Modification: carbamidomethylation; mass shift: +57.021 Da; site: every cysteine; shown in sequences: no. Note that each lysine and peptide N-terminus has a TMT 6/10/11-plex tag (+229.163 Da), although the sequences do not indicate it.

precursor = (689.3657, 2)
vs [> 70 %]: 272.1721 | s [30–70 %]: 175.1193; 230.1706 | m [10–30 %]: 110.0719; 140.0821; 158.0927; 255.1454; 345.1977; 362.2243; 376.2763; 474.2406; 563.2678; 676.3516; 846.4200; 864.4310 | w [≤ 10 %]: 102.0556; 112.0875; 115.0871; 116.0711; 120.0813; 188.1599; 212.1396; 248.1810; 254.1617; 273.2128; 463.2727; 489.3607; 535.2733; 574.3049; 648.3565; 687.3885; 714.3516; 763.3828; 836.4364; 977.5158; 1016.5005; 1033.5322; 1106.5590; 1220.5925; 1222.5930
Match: DW[+31.9898]LSTLEPR
Reliability: fairly high
Mods: dioxidation on W2; Elemental formula: C58[13C]4H97N14[15N]O20; Calculated monoisotopic mass: 1376.7139 Da; Error: +2.1 ppm; Share of listed intensity explained: 70%; Backbone bonds with an ion: 8 of 8; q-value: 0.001; Measured neutral mass: 1376.717 Da; Residues whose order the peaks leave open: none
Peaks accounted for:
E immonium: 102.06
R-NH3 immonium: 112.09
y1-NH3: 158.09
y1: 175.12
whole tag: 230.17
y2-H2O: 254.16
y2-NH3: 255.15
y2: 272.17
b1: 345.20
a2: 535.27
b2: 563.27
a3: 648.36
b3: 676.35
b4: 763.38
a5: 836.44
b5-H2O: 846.42
b5: 864.43
b6: 977.52
y8-NH3: 1016.50
y8: 1033.53
b7: 1106.56

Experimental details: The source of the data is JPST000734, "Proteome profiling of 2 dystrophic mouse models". Sampled organism(s): Mus musculus. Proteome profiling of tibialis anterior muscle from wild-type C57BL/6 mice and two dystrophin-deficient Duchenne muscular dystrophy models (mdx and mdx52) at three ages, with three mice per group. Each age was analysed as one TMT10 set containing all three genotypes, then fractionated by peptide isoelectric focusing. Sample conditions: strain: C57BL/6 background; material: tibialis anterior muscle; health: mixed: healthy and Duchenne muscular dystrophy models; multiplexed genotypes: wild type, mdx, mdx52 (3 mice each); fraction: IEF fraction 32. Protein digestion was performed with trypsin. Setup: Q Exactive, HCD.